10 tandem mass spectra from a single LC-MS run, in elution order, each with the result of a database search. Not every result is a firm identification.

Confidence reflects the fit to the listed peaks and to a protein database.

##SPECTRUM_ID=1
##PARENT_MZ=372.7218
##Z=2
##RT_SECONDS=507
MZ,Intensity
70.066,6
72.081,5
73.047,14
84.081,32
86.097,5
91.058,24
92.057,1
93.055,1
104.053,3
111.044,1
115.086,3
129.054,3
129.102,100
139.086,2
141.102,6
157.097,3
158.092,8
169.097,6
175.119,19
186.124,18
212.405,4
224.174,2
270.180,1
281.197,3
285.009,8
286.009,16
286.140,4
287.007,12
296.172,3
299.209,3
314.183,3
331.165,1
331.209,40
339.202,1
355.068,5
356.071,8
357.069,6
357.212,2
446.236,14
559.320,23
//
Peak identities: 72.08: immonium V; 84.08: immonium K-NH3; 86.10: immonium L/I; 158.09: y1-NH3+; 169.10: b2-NH3+; 175.12: y1+; 186.12: b2+; 281.20: b3-H2O+; 286.14: internal LDG; 299.21: b3+; 314.18: y3-NH3+; 331.21: y3+; 357.21: internal KLD; 446.24: y4+; 559.32: y5+
Interpretation: GKLDGVR
How sure: leaning

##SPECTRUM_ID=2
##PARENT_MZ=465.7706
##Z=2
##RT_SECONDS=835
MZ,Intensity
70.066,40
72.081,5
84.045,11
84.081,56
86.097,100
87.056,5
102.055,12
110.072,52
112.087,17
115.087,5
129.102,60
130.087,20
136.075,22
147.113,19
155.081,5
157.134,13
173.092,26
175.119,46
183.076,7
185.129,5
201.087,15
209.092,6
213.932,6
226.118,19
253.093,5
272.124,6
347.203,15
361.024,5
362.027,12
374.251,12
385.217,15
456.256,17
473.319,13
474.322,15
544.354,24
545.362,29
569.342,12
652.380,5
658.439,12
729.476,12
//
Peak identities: -
Interpretation: none found

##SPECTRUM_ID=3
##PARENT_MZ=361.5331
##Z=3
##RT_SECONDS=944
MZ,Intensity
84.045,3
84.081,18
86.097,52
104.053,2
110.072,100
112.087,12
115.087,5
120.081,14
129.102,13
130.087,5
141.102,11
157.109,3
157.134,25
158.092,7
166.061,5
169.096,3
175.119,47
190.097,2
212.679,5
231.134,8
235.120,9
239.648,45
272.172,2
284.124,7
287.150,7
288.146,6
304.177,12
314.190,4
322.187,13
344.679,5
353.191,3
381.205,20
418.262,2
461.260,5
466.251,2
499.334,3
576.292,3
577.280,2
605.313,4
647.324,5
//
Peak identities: 86.10: immonium L/I; 112.09: immonium R-NH3; 120.08: immonium F; 157.11: y1-H2O+; 158.09: y1-NH3+; 175.12: y1+; 231.13: y3-NH3++; 239.65: y3++; 304.18: y2-H2O+; 322.19: y2+; 381.21: b6++; 461.26: y3-NH3+; 576.29: y4-NH3+
Interpretation: GYRLDRFR
How sure: tentative

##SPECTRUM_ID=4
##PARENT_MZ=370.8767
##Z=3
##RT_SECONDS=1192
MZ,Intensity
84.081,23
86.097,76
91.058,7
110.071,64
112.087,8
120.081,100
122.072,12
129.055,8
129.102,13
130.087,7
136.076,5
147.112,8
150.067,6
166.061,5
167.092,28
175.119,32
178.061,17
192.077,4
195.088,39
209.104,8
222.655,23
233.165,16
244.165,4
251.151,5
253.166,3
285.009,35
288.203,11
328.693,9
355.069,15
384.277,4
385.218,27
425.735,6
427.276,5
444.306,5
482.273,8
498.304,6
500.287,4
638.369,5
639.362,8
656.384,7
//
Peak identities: 86.10: immonium L/I; 110.07: immonium H; 112.09: immonium R-NH3; 120.08: immonium F; 167.09: internal GH-CO; 175.12: y1+; 195.09: internal GH; 222.66: y3++; 233.17: a2+; 328.69: y5++; 385.22: internal DLR; 425.74: y7++; 427.28: y3-NH3+; 444.31: y3+; 482.27: y8++; 638.37: y5-H2O+; 639.36: y5-NH3+; 656.38: y5+
Interpretation: FIGHPDLRR
How sure: leaning

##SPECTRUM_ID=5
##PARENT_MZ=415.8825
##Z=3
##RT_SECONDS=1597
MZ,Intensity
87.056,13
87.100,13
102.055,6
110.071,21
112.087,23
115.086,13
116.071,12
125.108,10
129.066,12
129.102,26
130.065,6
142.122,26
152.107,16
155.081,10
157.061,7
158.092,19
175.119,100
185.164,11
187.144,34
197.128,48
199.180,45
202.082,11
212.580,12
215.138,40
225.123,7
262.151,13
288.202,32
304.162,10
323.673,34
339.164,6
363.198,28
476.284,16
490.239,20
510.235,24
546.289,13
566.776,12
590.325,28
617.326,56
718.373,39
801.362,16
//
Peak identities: 87.06: immonium N; 102.06: immonium E; 112.09: immonium R-NH3; 158.09: y1-NH3+; 175.12: y1+; 199.18: a2+; 304.16: y2+; 323.67: y4++; 490.24: y3+; 510.24: y8++; 566.78: y9++; 801.36: y6-NH3+
Interpretation: LLSNGDRWER
How sure: fairly confident
Calculated mass: 1244.6262 Da
Share of listed intensity explained: 36%
Protein match: NADH-quinone oxidoreductase subunit I (nuoI, N0BBG2)
Protein positions: 140-149
Order not shown by the fragments: S3-D6

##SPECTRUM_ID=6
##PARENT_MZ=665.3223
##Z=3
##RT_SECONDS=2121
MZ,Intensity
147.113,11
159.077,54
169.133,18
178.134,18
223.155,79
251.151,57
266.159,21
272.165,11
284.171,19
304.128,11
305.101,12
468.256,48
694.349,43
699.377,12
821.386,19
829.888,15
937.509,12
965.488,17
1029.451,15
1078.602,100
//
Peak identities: -
Interpretation: no reliable match

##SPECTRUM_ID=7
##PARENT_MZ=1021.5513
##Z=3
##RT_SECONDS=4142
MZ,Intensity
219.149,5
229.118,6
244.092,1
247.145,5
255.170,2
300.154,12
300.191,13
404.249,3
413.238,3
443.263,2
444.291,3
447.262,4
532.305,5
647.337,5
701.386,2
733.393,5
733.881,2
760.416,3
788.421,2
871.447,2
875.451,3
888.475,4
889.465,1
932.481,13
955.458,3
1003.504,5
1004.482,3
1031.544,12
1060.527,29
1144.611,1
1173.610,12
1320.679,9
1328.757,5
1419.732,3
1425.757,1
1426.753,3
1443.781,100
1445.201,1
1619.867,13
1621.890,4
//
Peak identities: -
Interpretation: no peptide assigned

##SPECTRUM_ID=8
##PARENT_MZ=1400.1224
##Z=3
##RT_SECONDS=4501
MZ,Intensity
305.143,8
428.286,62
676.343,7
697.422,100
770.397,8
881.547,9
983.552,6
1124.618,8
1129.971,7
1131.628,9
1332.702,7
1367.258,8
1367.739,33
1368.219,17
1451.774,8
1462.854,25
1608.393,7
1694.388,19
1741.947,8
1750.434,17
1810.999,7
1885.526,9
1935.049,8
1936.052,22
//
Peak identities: -
Interpretation: no peptide assigned

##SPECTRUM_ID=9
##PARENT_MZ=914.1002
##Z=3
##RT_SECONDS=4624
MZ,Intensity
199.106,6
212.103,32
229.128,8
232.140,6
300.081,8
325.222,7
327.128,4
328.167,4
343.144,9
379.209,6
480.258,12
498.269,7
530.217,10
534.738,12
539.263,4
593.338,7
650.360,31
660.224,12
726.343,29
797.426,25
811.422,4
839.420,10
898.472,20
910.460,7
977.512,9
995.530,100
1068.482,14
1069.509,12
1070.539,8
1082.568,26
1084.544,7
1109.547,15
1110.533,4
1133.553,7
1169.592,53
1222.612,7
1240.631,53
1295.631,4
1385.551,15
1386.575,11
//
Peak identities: -
Interpretation: unknown

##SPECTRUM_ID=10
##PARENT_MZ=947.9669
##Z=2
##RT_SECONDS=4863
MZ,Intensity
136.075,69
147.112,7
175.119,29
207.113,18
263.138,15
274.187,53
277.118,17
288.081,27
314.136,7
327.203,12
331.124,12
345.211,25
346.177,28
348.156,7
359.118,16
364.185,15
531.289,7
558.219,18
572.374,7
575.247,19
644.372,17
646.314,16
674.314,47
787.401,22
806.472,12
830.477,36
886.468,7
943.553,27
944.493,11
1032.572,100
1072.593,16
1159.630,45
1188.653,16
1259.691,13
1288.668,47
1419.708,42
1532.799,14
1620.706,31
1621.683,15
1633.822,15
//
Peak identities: -
Interpretation: no reliable match
Some peaks fit a peptide that may have been co-isolated: VYTLMESEISVLQVER (2+, m/z 948.50): 175.12: y1+; 263.14: b2+; 364.19: b3+; 531.29: y4+; 644.37: y5+; 830.48: y7+; 943.55: y8+; 1072.59: y9+; 1159.63: y10+; 1288.67: y11+; 1419.71: y12+; 1532.80: y13+

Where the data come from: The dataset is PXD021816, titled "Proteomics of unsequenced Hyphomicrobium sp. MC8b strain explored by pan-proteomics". Sample source (organism): Hyphomicrobium sp. MC8b. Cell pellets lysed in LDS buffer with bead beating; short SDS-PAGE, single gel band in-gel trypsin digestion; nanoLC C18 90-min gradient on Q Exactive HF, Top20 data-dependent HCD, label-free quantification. Peptides were generated by digestion with trypsin. Note that the instrument was Q Exactive HF.